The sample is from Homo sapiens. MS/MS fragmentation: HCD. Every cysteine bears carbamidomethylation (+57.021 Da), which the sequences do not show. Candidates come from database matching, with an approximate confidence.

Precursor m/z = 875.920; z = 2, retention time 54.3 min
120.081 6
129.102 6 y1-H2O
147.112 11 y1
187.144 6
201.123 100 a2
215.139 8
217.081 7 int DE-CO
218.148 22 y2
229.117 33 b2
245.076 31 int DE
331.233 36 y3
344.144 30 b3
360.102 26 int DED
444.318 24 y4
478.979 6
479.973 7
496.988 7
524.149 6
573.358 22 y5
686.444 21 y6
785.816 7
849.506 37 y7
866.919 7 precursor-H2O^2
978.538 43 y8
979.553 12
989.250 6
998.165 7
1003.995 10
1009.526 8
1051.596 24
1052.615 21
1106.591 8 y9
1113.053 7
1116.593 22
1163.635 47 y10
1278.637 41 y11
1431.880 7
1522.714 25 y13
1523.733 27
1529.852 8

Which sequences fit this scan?
DIDEDGQEYLEILAK
Conf.: near certain, 99%

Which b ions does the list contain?
b2 and b3.